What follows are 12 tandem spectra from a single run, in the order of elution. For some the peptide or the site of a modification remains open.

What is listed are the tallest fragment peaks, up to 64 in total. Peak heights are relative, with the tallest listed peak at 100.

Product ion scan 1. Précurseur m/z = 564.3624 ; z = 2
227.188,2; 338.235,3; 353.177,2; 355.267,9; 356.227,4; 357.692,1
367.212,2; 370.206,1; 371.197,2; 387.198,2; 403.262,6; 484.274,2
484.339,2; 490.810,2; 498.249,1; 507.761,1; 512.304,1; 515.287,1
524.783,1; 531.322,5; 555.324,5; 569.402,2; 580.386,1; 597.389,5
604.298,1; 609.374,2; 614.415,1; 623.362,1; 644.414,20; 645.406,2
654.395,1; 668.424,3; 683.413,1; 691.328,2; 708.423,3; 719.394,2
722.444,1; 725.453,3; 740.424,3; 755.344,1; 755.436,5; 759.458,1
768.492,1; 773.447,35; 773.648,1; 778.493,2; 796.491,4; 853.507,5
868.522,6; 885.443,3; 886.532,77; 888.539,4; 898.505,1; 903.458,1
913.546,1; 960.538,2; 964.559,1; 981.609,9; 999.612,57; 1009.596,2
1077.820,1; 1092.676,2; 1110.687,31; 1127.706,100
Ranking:
1. KLIELQAGKK | very strong, 99%
Fragment matches: b(3) = 355.267; int. LQAG = 370.206; y(4) = 403.262; int. IELQ = 484.274; y(5) = 531.322; a(5) = 569.402; b(5) = 597.389; y(6) = 644.414; b(6)-NH3 = 708.423; b(6) = 725.453; y(7)-H2O = 755.436; a(7) = 768.492; y(7) = 773.447; b(7)-H2O = 778.493; b(7) = 796.491; b(8) = 853.507; y(8)-H2O = 868.522; y(8) = 886.532; b(9)-NH3 = 964.559; b(9) = 981.609; y(9) = 999.612; precursor = 1127.706

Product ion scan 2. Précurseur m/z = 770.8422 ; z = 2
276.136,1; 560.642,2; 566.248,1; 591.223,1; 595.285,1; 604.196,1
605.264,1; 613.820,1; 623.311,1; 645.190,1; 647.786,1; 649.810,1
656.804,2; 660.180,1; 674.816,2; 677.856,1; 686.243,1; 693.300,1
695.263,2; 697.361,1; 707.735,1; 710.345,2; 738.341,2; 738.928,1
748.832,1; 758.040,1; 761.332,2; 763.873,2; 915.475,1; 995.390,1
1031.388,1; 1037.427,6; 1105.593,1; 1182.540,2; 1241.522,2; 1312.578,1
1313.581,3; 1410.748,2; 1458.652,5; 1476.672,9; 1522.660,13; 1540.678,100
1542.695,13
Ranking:
1. EVM[Oxidation]KPDDDETFAK | strong, 90%
Fragment matches: y(11)-H2O^2 = 647.786; y(6)-NH3 = 693.300; y(6) = 710.345; y(9) = 1037.427; y(11) = 1312.578; precursor = 1540.678

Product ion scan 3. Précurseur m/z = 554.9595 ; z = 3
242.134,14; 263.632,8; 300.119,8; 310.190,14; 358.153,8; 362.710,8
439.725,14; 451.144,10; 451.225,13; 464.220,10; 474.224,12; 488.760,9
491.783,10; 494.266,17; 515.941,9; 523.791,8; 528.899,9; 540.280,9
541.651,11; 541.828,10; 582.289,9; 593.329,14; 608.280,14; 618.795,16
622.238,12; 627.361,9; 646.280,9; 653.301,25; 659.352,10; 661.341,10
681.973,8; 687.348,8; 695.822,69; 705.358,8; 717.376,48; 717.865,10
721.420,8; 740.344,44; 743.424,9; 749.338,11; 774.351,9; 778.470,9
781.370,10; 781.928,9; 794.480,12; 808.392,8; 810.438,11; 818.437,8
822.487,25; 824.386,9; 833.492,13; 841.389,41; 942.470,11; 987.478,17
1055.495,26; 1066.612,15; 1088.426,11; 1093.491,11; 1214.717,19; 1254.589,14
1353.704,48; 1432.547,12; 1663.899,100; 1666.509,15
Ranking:
1. TKHKLDVTSVEDYK | strong, 90%
Fragment matches: y(5) = 653.301; y(12)^2 = 717.376; y(6) = 740.344; b(7) = 822.487; y(7) = 841.389; y(9) = 1055.495; b(12) = 1353.704

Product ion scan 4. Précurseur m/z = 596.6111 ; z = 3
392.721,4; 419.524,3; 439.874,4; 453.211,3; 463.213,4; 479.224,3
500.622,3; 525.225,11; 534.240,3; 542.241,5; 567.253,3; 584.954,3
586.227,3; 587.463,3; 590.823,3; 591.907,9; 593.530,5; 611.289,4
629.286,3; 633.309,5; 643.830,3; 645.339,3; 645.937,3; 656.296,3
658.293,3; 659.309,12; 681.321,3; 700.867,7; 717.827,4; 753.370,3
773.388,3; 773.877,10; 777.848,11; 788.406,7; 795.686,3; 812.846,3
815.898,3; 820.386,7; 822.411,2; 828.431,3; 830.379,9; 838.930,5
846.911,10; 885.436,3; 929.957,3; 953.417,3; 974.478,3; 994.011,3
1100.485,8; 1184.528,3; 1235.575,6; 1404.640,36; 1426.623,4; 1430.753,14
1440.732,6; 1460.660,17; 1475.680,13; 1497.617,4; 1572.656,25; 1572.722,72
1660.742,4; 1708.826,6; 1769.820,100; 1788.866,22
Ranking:
1. QSPASPERDYSPYYK | very strong, 99%
Fragment matches: b(5)-H2O = 453.211; b(12)^2 = 658.293; y(10)^2 = 659.309; b(14)-NH3^2 = 812.846; y(6) = 820.386; y(14)^2 = 830.379; y(11) = 1404.640; b(13)-H2O = 1460.660; y(12) = 1475.680; y(13) = 1572.722

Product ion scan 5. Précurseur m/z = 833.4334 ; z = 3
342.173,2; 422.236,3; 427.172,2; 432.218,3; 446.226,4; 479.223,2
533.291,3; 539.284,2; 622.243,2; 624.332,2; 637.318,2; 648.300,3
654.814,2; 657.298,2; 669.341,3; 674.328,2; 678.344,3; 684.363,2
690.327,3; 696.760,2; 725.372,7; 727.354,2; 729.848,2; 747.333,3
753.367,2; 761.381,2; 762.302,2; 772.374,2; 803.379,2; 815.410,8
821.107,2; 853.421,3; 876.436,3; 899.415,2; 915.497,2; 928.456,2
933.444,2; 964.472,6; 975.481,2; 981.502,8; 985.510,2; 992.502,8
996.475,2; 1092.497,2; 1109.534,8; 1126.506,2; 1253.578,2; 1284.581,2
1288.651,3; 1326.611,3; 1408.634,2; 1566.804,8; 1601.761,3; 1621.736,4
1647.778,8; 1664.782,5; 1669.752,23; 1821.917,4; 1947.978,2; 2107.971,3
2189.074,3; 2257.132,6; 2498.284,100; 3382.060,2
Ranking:
1. IKAEEKEVIENTEAVHQQFQK | strong, 90%
Fragment matches: y(3) = 422.236; y(5) = 678.344; b(12)-NH3^2 = 684.363; y(12)^2 = 729.848; y(6) = 815.410; y(16)^2 = 964.472; y(8) = 985.510; b(14)-H2O = 1566.804; precursor = 2498.284

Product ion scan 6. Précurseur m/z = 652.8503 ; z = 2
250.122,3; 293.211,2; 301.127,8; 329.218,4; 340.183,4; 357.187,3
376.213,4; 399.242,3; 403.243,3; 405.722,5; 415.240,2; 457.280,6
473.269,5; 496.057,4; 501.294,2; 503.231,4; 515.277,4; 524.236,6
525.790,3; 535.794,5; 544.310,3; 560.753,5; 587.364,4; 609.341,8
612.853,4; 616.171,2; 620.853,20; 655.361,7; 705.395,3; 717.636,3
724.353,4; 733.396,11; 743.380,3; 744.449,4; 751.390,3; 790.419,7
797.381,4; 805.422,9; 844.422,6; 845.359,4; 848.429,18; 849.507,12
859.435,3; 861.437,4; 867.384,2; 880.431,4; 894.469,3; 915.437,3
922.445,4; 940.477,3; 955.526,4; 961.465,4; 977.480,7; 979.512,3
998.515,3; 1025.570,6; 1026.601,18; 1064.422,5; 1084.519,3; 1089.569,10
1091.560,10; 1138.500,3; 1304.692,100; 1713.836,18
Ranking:
1. SKLQDM[Oxidation]LANLR | strong, 90%
Fragment matches: b(3) = 329.218; b(4) = 457.280; y(10)^2 = 609.341; precursor-CH4SO^2 = 620.853; y(6) = 733.396; y(7) = 848.429; y(9)-CH4SO = 1025.570; y(9) = 1089.569; precursor = 1304.692

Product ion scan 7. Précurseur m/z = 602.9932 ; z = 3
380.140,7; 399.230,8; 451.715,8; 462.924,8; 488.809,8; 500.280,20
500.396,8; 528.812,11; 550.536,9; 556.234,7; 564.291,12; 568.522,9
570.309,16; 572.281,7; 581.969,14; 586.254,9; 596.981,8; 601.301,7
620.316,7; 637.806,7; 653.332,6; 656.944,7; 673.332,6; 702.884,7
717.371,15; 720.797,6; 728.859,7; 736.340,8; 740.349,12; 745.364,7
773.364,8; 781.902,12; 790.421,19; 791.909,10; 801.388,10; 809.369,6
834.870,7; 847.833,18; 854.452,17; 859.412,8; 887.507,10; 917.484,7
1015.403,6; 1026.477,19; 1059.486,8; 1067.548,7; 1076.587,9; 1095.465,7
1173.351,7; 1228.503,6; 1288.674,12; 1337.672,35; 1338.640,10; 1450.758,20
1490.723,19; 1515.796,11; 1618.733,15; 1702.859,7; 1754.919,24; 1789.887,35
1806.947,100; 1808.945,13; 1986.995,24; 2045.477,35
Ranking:
1. VKELPTLKDM[Oxidation]DFLNK | strong, 90%
Fragment matches: precursor-H2O^3 = 596.981; b(12)^2 = 717.371; y(14)^2 = 854.452; y(11) = 1337.672; y(12) = 1450.758; y(13)-CH4SO = 1515.796

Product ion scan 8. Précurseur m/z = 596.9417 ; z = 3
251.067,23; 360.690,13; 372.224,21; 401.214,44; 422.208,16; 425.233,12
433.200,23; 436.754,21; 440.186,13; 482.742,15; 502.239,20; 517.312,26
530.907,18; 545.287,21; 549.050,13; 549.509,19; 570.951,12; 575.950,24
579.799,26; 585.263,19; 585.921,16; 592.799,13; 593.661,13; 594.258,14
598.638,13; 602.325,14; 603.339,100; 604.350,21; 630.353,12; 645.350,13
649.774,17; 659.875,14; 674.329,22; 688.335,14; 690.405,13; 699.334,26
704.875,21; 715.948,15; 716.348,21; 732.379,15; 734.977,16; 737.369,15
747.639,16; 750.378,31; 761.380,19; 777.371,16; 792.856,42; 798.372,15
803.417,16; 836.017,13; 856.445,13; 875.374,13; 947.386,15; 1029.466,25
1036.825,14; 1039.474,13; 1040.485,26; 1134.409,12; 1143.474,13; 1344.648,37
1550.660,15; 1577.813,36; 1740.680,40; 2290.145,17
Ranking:
1. FKLQEDYDM[Oxidation]ESVLR | strong, 90%
Fragment matches: b(3)-NH3 = 372.224; y(7)^2 = 433.200; b(4) = 517.312; y(5) = 603.339; b(10)-NH3^2 = 649.774; y(6)-H2O = 732.379; y(6) = 750.378; b(6) = 761.380; b(8) = 1039.474

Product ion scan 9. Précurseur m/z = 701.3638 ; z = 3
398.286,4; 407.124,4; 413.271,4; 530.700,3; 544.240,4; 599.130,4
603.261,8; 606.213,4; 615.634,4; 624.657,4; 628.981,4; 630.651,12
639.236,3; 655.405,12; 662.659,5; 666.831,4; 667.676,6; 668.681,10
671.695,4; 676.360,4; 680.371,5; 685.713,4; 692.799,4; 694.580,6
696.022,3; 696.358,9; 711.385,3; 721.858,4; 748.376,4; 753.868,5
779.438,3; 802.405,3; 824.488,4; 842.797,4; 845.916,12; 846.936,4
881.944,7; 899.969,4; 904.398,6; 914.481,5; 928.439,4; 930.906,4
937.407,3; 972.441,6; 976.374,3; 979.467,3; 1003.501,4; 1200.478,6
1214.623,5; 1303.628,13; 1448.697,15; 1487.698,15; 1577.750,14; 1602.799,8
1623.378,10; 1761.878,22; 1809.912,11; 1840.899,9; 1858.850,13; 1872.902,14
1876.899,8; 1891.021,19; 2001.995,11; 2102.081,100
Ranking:
1. VLQALEGLKM[Oxidation]VEKDQDGGR | strong, 90%
Fragment matches: y(17)^3 = 630.651; y(12)^2 = 696.358; b(8) = 824.488; y(15)^2 = 845.916; y(8) = 904.398; y(13) = 1448.697; y(14) = 1577.750; y(16) = 1761.878; y(17)-NH3 = 1872.902; precursor = 2102.081

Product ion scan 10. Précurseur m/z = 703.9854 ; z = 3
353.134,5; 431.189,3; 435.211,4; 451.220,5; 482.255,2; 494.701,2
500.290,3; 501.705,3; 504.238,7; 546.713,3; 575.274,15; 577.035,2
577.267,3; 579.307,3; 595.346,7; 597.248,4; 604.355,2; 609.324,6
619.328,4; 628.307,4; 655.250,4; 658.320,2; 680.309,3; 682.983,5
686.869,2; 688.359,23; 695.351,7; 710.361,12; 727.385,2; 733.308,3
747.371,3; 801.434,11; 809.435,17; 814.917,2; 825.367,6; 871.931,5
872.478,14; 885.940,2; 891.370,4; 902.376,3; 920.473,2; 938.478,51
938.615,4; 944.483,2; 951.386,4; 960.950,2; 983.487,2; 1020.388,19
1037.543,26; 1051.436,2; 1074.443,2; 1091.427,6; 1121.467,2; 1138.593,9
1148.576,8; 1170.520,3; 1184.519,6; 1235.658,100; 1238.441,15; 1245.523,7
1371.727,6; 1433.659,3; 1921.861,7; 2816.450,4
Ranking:
1. [Acetyl]-M[Oxidation]DNSGKEAEAM[Oxidation]ALLAEAER | strong, 90%
Fragment matches: y(4) = 504.238; y(5) = 575.274; b(12)^2 = 655.250; y(6) = 688.359; y(7) = 801.434; y(8) = 872.478; y(18)^2 = 960.950; b(9) = 1020.388; b(10) = 1091.427

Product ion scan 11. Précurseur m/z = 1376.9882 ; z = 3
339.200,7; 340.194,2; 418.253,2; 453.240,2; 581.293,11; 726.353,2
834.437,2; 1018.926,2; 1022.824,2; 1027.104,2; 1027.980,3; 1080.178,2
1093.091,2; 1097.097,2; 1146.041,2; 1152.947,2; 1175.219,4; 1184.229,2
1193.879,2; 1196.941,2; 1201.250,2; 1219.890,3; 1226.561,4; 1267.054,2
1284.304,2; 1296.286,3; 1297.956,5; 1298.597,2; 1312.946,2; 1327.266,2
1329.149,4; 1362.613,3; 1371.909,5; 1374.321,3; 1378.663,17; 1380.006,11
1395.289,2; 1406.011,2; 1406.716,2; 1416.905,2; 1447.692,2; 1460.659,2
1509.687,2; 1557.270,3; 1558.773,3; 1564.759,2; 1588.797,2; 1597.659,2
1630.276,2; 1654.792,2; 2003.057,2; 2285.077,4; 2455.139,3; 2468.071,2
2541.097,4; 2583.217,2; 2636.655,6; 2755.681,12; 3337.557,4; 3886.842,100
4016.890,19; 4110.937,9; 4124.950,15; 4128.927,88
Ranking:
1. [Acetyl]-AEPLQPDPGAAEDAAAQAVETPGWKAPEDAGPQPGSYEIR | weak, 60%
2. something unlisted | weak, 40%
Fragment matches: int. PLQ = 339.200; b(4) = 453.240; b(5) = 581.293; y(19)^2 = 1027.980; y(38)^3 = 1296.286; b(26)-H2O^2 = 1298.597; y(28)-NH3^2 = 1447.692; b(33)^2 = 1654.792; y(21) = 2285.077; y(24) = 2583.217; y(38) = 3886.842; precursor = 4128.927

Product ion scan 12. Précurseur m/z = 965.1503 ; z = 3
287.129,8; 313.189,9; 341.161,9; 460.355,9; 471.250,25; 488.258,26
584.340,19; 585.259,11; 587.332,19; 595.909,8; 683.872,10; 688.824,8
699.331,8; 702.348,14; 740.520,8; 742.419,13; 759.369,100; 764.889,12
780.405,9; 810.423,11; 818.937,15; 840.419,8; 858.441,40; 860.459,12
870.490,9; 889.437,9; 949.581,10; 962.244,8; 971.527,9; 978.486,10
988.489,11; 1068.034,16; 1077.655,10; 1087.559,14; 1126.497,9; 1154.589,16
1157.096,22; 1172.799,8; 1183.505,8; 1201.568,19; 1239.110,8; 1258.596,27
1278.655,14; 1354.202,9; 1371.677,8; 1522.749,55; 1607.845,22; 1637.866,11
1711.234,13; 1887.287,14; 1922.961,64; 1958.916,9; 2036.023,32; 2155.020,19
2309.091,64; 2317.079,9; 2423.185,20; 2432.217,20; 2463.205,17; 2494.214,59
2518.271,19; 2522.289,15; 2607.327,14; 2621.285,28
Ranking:
1. SALQAIGVEAHQAVM[Oxidation]IGDDIVGDVGGAQR | strong, 90%
Fragment matches: b(5) = 471.250; y(5) = 488.258; b(6) = 584.340; y(6) = 587.332; y(7) = 702.348; y(8) = 759.369; y(9)-H2O = 840.419; y(9) = 858.441; y(10) = 971.527; b(21)^2 = 1068.034; b(22)-H2O^2 = 1087.559; y(12) = 1201.568; y(25)-NH3^2 = 1239.110; y(13) = 1258.596; y(14) = 1371.677; b(15) = 1522.749; b(19) = 1922.961; b(20) = 2036.023; y(24) = 2423.185; b(25) = 2463.205; y(25) = 2494.214

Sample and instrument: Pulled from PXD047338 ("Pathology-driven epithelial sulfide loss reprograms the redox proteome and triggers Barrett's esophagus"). The sample was sourced from Homo sapiens. Experimental condition: material: esophageal biopsy. The peptides come from proteins digested with trypsin. The experiment used timsTOF Pro 2 as its mass spectrometer.